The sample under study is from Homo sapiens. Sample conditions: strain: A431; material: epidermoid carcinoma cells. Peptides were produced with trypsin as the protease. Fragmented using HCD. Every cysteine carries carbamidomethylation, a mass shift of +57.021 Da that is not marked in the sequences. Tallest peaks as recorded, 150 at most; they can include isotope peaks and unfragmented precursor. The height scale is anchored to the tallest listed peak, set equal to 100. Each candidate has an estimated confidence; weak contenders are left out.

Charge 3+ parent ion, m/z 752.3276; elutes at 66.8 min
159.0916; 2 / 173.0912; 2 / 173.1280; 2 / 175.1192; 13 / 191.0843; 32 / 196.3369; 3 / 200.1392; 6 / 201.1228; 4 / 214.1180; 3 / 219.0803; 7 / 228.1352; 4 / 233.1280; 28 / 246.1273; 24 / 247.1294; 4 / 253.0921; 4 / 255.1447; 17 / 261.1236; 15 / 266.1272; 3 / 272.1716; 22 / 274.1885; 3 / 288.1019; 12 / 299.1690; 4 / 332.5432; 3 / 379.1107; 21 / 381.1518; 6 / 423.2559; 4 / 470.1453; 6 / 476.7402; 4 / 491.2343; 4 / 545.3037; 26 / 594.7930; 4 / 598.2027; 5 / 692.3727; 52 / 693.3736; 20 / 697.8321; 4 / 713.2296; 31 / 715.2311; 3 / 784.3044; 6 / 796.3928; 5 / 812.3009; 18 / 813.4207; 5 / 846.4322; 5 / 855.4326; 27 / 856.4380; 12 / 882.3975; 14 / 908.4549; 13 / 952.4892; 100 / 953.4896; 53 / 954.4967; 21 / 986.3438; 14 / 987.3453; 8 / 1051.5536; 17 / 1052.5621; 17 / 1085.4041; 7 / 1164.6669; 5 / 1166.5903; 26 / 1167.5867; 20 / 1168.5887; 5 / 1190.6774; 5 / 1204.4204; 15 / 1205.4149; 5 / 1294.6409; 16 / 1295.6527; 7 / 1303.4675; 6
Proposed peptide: SMCIGCDHQDVPYFTATPR - 99%
Modified residues: only the fixed ones
Molecular formula: C95H143N27O31S3
Precursor mass error: +0.2 ppm
Explained intensity: 73%
Observed mass: 2253.961 Da
Order not fixed by the main ion series: S1-M2, G5-H8, T15-T17
Explained peaks: int(TA) 173.09, y1 175.12, a2 191.08, y4-NH3++ 214.12, b2 219.08, int(PY-CO) 233.13, int(DH) 253.09, y2-NH3 255.14, int(PY) 261.12, int(HQ) 266.13, y2 272.17, b3 379.11, int(DHQ) 381.15, int(GCDH) 470.15, y5 545.30, y6 692.37, y6 13C 693.37, y7 855.43, y7 13C 856.44, y15++ 882.40, y8 952.49, y8 13C 953.49, y8 13C2 954.50, y9 1051.55, y9 13C 1052.56, y10 1166.59, y10 13C 1167.59, y10 13C2 1168.59, b10 1204.42, b10 13C 1205.41, y11 1294.64, y11 13C 1295.65